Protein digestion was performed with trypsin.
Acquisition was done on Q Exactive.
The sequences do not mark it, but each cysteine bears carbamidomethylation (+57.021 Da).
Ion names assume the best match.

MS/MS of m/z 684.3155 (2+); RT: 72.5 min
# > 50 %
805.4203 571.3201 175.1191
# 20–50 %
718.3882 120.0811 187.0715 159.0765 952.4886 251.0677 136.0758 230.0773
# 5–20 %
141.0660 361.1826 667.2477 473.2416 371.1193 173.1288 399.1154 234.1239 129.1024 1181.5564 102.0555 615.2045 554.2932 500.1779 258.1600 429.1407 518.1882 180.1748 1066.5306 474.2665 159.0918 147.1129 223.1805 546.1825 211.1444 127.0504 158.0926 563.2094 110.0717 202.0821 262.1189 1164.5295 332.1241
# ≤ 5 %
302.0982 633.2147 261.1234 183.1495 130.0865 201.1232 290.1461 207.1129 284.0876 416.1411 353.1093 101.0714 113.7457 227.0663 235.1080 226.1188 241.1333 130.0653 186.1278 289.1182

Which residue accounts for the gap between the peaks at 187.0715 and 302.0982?
The separation is 115.0267, consistent with aspartate (D) at residue mass 115.0269.

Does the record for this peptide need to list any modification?
No modifications to list.

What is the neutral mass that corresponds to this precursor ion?
Take the m/z, subtract 1.00728, multiply what remains by 2, and you get 1366.616 Da.

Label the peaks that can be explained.
175.1191 -> y1 +R, 290.1461 -> y2 +D, 361.1826 -> y3 +A, 474.2665 -> y4 +L, 571.3201 -> y5 +P, 718.3882 -> y6 +F, 805.4203 -> y7 +S, 952.4886 -> y8 +F, 1066.5306 -> y9 +N, 1181.5564 -> y10 +D, 187.0715 -> b2 +GE, 302.0982 -> b3 +D, 416.1411 -> b4 +N, 563.2094 -> b5 +F, 158.0926 -> y1-NH3, 554.2932 -> y5-NH3, 1164.5295 -> y10-NH3, 284.0876 -> b3-H2O, 399.1154 -> b4-NH3, 546.1825 -> b5-NH3, 633.2147 -> b6-NH3, 159.0765 -> a2, 183.1495 -> PL-CO internal, 202.0821 -> DN-CO internal, 207.1129 -> FS-CO internal, 211.1444 -> PL internal, 230.0773 -> DN internal, 234.1239 -> NF-CO internal, 235.1080 -> FS internal, 262.1189 -> NF internal, 102.0555 -> E immonium, 120.0811 -> F immonium

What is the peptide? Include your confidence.
GEDNFSFPLADR [secure, 99%]

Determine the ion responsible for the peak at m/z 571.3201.
The peak at m/z 571.3201 comes from y5, that is, the last 5 residues (PLADR), charge 1+.

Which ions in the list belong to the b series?
b2, b3, b4 and b5.

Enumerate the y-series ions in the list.
y1, y2, y3, y4, y5, y6, y7, y8, y9 and y10.